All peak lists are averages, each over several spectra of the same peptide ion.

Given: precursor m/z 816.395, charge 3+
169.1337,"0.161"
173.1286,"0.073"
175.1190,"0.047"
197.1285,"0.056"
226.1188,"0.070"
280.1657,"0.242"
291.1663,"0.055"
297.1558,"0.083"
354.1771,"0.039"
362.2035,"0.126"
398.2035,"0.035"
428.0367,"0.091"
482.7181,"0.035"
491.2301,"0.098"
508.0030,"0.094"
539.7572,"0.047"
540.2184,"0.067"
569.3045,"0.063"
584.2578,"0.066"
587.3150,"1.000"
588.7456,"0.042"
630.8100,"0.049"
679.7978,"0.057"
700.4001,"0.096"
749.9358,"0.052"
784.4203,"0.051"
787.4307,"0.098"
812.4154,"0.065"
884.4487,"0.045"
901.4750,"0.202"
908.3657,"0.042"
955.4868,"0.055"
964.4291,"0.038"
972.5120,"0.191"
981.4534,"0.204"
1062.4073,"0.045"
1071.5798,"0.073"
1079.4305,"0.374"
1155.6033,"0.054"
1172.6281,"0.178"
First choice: S(ph)QTVHFQGNPVTVANSIPQAGSK - 75%; alternatively SQT(ph)VHFQGNPVTVANSIPQAGSK - 25%
Marked peaks for the leading candidate:
* 169.1337 = int. PV-28
* 197.1285 = int. PV
* 226.1188 = int. PQ
* 291.1663 = y3
* 297.1558 = int. PQA
* 354.1771 = int. PQAG
* 362.2035 = y4
* 398.2035 = b4-98
* 491.2301 = b9-98^2+
* 539.7572 = b10-98^2+
* 540.2184 = b9^2+
* 569.3045 = y6-18
* 587.3150 = y6
* 588.7456 = b10^2+
* 679.7978 = b12-18^2+
* 700.4001 = y7
* 787.4307 = y8
* 884.4487 = y9-17
* 901.4750 = y9
* 908.3657 = b7
* 955.4868 = y10-17
* 972.5120 = y10
* 981.4534 = b9-98
* 1062.4073 = b9-17
* 1071.5798 = y11
* 1079.4305 = b9
* 1155.6033 = y12-17
* 1172.6281 = y12

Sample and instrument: Material from Escherichia coli was analysed. Peptide fragmentation: HCD.